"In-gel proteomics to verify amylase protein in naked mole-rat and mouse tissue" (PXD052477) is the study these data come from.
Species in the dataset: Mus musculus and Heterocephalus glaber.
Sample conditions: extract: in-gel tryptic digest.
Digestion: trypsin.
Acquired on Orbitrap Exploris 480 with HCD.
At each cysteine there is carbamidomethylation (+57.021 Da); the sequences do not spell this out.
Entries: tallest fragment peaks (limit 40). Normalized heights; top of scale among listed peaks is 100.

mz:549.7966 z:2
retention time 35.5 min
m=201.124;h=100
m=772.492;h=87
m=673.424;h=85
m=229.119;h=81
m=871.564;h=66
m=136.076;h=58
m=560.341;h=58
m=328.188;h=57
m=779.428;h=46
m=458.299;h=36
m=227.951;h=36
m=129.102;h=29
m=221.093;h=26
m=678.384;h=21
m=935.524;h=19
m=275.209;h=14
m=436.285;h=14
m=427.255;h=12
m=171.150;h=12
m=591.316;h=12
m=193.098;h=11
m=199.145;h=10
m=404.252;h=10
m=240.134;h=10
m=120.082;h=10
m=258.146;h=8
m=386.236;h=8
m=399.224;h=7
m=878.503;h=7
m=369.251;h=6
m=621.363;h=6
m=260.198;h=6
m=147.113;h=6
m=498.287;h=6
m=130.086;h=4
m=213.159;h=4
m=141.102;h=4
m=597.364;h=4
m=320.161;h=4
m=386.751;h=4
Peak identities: Y immonium = 136.076; y7 = 779.428; y4 = 458.299; y1-18 = 129.102; b2 = 221.093; y6 = 678.384; y9 = 935.524; a2 = 193.098; internal-GVT-18 = 240.134; internal-GVT = 258.146; y8 = 878.503; y5 = 621.363; y2 = 260.198; y1 = 147.113; y1-17 = 130.086; b3 = 320.161
Ranking: {"YGVTGYPTLK": "confident"}
Modifications: none; Precursor mass error: +2.7 ppm; Bonds covered: 8 of 9; Observed mass: 1097.579 Da; Residues whose order the peaks leave open: P7-T8
Apparently also in the isolation window: DIVVLGVEKK, 2+, precursor 550.34. Ions: b2 = 229.119; y2 = 275.209; b3 = 328.188; y3 = 404.252; b4 = 427.255; y5 = 560.341; b6 = 597.364; y6 = 673.424; y7 = 772.492; y8 = 871.564